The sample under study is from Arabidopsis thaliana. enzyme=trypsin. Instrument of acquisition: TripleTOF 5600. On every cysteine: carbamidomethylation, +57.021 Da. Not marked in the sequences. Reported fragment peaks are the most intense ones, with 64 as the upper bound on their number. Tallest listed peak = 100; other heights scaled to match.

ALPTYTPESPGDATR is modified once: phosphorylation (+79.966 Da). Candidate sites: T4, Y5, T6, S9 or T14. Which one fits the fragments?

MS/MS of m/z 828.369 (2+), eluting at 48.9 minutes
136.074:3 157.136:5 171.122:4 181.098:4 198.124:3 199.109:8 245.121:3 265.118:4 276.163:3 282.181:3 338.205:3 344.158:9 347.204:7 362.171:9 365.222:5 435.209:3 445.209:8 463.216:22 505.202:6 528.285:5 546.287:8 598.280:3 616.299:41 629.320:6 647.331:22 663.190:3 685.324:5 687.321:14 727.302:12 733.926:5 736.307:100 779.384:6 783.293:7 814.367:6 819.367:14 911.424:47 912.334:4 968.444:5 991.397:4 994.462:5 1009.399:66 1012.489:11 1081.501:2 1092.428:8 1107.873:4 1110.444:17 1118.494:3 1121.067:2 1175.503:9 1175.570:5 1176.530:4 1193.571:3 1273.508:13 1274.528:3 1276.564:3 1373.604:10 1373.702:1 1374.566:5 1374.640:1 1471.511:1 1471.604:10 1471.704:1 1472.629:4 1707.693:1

The modified residue is S9: ALPTYTPES(+79.97)PGDATR. The site that agrees with b6 at 647.331, y7 at 783.293 and y9 at 1009.399 is S9 and not T6. Take b6 at 647.331, y9 at 1009.399 and y10 at 1110.444: this evidence fits S9 and not Y5. The modification must be on S9, not on T4, to fit b6 at 647.331, y9 at 1009.399 and y10 at 1110.444.

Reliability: very high, 99%
Interpreted peaks: 736.31 -> y13(2+), 1009.40 -> y9, 911.42 -> y9-H3PO4, 616.30 -> y6, 463.22 -> PTYT internal, 647.33 -> b6, 1110.44 -> y10, 687.32 -> y13-H3PO4(2+), 819.37 -> precursor-H2O(2+), 1273.51 -> y11, 727.30 -> y13-H2O(2+), 1471.60 -> y13, 344.16 -> PTY-H2O internal, 362.17 -> PTY internal, 546.29 -> b5, 1092.43 -> y10-H2O, 199.11 -> PT internal, 445.21 -> y4-NH3, 783.29 -> y7, 347.20 -> y3, 505.20 -> y9(2+), 629.32 -> b6-H2O, 779.38 -> precursor-H3PO4(2+), 814.37 -> y8-H3PO4, 685.32 -> y7-H3PO4, 157.14 -> a2, 365.22 -> b4-H2O, 528.29 -> b5-H2O, 1374.57 -> y12, 181.10 -> PT-H2O internal, 265.12 -> TY internal, 912.33 -> y8, 991.40 -> y9-H2O, 136.07 -> imm(Y), 276.16 -> y2, 282.18 -> b3, 1276.56 -> y12-H3PO4